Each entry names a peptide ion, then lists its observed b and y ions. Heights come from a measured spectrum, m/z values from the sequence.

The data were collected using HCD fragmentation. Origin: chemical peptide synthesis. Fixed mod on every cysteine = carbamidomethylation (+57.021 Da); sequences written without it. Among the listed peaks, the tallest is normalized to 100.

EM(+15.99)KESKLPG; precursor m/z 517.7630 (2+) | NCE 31
173.092 100 y2
277.085 4 b2
286.176 8 y3
379.724 2 y7^2+
453.242 5 y8^2+
480.247 1 b8^2+
501.303 3 y5
534.223 2 b4
630.346 2 y6
749.350 4 b6
758.441 6 y7
862.434 19 b7

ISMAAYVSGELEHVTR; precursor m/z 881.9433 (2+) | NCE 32
175.119 3 y1
201.123 8 b2
276.167 8 y2
332.164 7 b3
375.235 4 y3
403.201 10 b4
474.238 9 b5
512.294 16 y4
514.262 4 y9^2+
563.796 3 y10^2+
637.301 5 b6
641.337 8 y5
645.328 4 y11^2+
680.846 4 y12^2+
716.365 4 y13^2+
754.421 13 y6
781.885 4 y14^2+
825.401 4 y15^2+
883.463 5 y7
940.485 35 y8
1027.517 100 y9
1126.585 64 y10
1289.648 54 y11
1360.686 33 y12
1388.651 1 b13
1431.723 13 y13
1562.763 3 y14
1649.795 1 y15

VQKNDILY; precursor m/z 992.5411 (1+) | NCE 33
228.134 81 b2
356.229 22 b3
470.272 45 b4
585.299 100 b5
698.383 90 b6
765.414 53 y6
811.467 43 b7

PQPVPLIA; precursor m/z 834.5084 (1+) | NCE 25
203.139 2 y2
226.119 37 b2
323.171 8 b3
413.276 42 y4
422.240 100 b4
519.293 2 b5
609.397 62 y6
632.377 11 b6
737.456 2 y7
745.461 33 b7

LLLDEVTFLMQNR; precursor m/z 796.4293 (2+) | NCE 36
175.119 15 y1
227.175 61 b2
289.162 8 y2
340.259 3 b3
417.220 13 y3
455.286 7 b4
548.261 34 y4
584.329 1 b5
661.345 33 y5
808.413 40 y6
909.461 100 y7
1008.530 45 y8
1137.572 31 y9
1252.599 52 y10
1365.683 31 y11

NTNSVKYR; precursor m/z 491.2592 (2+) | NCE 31
175.119 35 y1
216.098 42 b2
338.182 37 y2
383.714 43 y6^2+
434.238 64 y7^2+
466.277 47 y3
565.346 36 y4
652.378 53 y5
766.421 100 y6

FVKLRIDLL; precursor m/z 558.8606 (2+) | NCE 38
132.102 10 y1
245.186 3 y2
247.144 6 b2
322.716 2 b5^2+
435.792 10 y7^2+
436.771 11 b7^2+
485.326 3 y8^2+
488.323 2 b4
629.398 14 y5
644.424 2 b5
742.482 44 y6
757.508 10 b6
870.577 100 y7
872.535 17 b7
969.646 15 y8
985.619 3 b8

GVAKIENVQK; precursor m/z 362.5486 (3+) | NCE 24
147.113 7 y1
157.097 12 b2
228.134 1 b3
275.171 4 y2
374.240 2 y3
429.756 14 y7^2+
465.274 100 y8^2+
488.283 6 y4
598.356 1 b6
617.325 12 y5
712.399 2 b7
730.409 35 y6

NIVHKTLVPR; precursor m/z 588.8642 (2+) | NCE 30
175.119 32 y1
228.134 73 b2
272.172 23 y2
327.203 19 b3
371.240 13 y3
425.767 100 y7^2+
464.262 21 b4
475.301 75 y8^2+
484.324 17 y4
531.843 8 y9^2+
585.372 74 y5
592.357 12 b5
693.404 5 b6
713.467 75 y6
850.526 94 y7
905.557 10 b8
949.594 46 y8

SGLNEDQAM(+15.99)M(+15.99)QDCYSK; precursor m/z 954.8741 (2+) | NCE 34
145.061 8 b2
147.113 29 y1
234.145 94 y2
258.145 51 b3
372.188 30 b4
397.208 54 y3
501.230 28 b5
557.239 100 y4
616.257 17 b6
672.266 70 y5
800.324 54 y6
815.353 6 b8
947.360 51 y7
1094.395 30 y8
1165.432 42 y9
1293.491 7 y10
1408.518 16 y11

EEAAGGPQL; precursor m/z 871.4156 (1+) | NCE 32
259.092 5 b2
260.160 9 y2
330.130 7 b3
357.213 100 y3
414.235 21 y4
471.256 15 y5
515.210 7 b6
542.293 10 y6
613.330 6 y7
740.321 3 b8